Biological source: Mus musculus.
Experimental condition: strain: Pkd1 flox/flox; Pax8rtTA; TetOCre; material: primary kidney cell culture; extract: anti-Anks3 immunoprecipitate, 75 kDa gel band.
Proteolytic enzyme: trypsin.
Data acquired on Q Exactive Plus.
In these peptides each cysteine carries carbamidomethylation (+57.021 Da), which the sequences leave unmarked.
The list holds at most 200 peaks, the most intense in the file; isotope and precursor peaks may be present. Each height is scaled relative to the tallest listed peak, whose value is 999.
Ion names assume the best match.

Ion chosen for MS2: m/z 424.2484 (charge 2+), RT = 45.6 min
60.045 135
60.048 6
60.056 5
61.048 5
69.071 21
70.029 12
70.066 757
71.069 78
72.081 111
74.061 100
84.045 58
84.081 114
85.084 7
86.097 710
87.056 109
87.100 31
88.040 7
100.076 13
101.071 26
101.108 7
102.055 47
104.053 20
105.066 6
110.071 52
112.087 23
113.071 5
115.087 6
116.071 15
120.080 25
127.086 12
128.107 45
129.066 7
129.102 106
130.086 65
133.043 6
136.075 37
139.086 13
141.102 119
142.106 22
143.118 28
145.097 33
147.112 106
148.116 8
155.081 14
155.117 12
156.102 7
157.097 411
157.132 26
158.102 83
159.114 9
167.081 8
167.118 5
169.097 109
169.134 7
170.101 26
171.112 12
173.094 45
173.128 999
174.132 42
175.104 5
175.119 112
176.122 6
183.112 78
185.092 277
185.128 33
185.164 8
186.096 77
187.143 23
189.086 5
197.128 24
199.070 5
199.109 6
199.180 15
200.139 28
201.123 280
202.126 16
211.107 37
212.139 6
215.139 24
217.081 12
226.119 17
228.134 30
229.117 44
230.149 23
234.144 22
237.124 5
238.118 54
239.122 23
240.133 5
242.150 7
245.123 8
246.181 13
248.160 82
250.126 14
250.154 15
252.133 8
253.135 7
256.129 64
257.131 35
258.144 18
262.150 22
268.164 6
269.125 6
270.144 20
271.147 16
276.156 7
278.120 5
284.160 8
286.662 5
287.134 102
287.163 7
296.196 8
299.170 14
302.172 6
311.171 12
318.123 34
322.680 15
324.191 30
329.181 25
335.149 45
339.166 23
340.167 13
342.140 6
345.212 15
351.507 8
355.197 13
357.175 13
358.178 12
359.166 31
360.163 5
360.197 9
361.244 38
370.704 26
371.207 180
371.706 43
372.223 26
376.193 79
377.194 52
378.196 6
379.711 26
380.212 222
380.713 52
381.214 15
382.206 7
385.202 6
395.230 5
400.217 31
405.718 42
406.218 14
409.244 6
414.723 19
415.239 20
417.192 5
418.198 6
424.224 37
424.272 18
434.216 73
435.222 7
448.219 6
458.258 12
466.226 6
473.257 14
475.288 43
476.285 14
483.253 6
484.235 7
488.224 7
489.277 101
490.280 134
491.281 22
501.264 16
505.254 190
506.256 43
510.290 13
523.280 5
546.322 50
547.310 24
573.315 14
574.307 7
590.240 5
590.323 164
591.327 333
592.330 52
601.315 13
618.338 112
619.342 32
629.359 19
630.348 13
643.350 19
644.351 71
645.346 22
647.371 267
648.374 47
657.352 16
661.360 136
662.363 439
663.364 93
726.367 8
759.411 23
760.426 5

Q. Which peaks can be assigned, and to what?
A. y1 = 147.11, y2 = 248.16, y3 = 361.24, y4 = 475.29, y5 = 546.32, y6 = 647.37, y6^2 = 324.19, b2 = 201.12, b3 = 302.17, y1-H2O = 129.10, y1-NH3 = 130.09, y2-H2O = 230.15, y4-NH3 = 458.26, y6-H2O = 629.36, y6-NH3 = 630.35, b2-H2O = 183.11, b3-H2O = 284.16, b4-H2O = 355.20, a1 = 60.05, a2 = 173.13, p-H2O^2 = 415.24, internal TAN-H2O = 269.13, internal TAN = 287.13, internal ANL = 299.17, internal NLT-H2O = 311.17, internal NLT = 329.18, internal ITAN = 400.22, imm. T = 74.06, imm. K-NH3 = 84.08, imm. L/I = 86.10, imm. N = 87.06, imm. K = 101.11, a1 isotope = 61.05, imm. K-NH3 isotope = 85.08, imm. L/I isotope = 87.10, y1 isotope = 148.12, a2 isotope = 174.13, b2 isotope = 202.13, y6 isotope = 648.37

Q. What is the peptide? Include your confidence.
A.
1. SITANLTK [secure]

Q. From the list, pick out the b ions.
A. b2 and b3.

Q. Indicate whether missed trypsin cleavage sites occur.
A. No missed sites.

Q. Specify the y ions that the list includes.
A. y1, y2, y3, y4, y5 and y6.

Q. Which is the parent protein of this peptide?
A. BMP-2-inducible protein kinase (Bmp2k, Q91Z96), residues 690 to 697.